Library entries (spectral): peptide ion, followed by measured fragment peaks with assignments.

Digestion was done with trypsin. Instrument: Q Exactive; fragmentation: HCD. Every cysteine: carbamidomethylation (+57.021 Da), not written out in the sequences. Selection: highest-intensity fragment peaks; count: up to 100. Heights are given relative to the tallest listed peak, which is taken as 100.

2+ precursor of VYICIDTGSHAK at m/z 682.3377
104.053	4	?
105.066	3	?
110.072	7	immonium H
123.989	3	?
129.102	11	y1-H2O
130.086	4	y1-NH3
131.118	13	?
133.043	9	immonium C(cam)
136.076	75	immonium Y
143.247	3	?
147.113	6	y1
163.345	4	?
175.119	4	?
178.053	13	?
209.103	5	int. HA
210.025	40	?
218.150	5	y2
235.144	100	a2
246.126	16	int. IC-CO
249.160	16	int. YI-CO
257.097	4	?
263.139	95	b2
274.121	23	int. IC
277.155	4	int. YI
303.375	5	?
338.185	3	y3-NH3
355.211	15	y3
376.221	10	b3
389.148	5	int. CID
393.249	3	?
437.184	7	int. YIC
442.242	4	y4
454.203	6	?
494.728	18	y9++
498.201	3	?
499.262	9	y5
536.255	5	b4
551.272	7	y10++
569.233	6	?
582.293	3	y6-H2O
600.310	36	y6
611.276	6	?
632.796	4	y11++
697.322	6	y7-H2O
703.573	3	?
715.338	55	y7
771.309	12	?
810.410	4	y8-H2O
814.338	4	?
828.275	4	?
828.420	53	y8
842.337	10	?
857.392	4	?
942.519	7	?
955.429	4	?
970.432	8	y9-H2O
971.415	10	y9-NH3
988.451	92	y9
989.272	3	?
1033.522	5	?
1101.290	5	?
1101.533	60	y10
1264.581	5	?
Confidence: secure

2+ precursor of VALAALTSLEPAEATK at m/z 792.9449
107.050	6	?
115.643	5	?
119.405	5	?
129.103	8	y1-H2O
135.046	6	?
135.081	7	?
143.118	9	a2
161.712	6	?
163.112	17	?
171.113	37	b2
178.053	16	?
185.128	18	int. AL
201.055	6	?
206.545	6	?
210.026	29	?
223.151	7	?
239.176	14	?
242.150	21	?
244.165	13	?
248.160	7	y2
253.742	6	?
256.165	43	int. ALA
284.196	40	b3
313.187	21	?
319.197	16	y3
327.203	31	int. ALAA
327.241	7	a4
355.234	20	b4
369.177	11	int. PAEA
381.250	13	?
398.276	12	a5
412.289	7	?
426.272	33	b5
440.286	11	?
452.214	8	?
467.102	6	?
470.226	8	int. PAEAT
527.320	7	?
616.331	100	y6
727.365	8	y7-H2O
745.368	26	y7
858.451	22	y8
945.496	37	y9
946.481	23	?
967.002	6	?
998.989	8	?
1046.299	7	?
1046.535	78	y10
1159.631	31	y11
1160.619	26	?
1230.672	29	y12
1231.648	19	?
1301.690	12	y13
Confidence: secure

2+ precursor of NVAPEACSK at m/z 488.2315
103.328	11	?
123.495	9	?
129.103	21	y1-H2O
141.102	15	int. AP-CO
145.097	19	?
147.112	23	y1
155.081	13	?
169.098	19	int. AP
179.037	11	?
186.124	100	a2
214.120	61	b2
229.118	29	?
249.987	12	?
260.198	30	?
268.000	12	?
279.044	13	?
285.155	17	b3
306.525	9	?
346.056	12	?
346.158	18	y6++
352.031	15	?
394.174	13	y3
402.983	10	?
403.833	10	?
459.035	80	?
465.214	22	y4
470.298	30	?
470.851	17	?
471.028	33	?
490.844	25	?
545.342	11	?
594.247	12	y5
691.310	73	y6
762.344	61	y7
803.423	20	?
871.400	12	?
951.338	12	?
Confidence: secure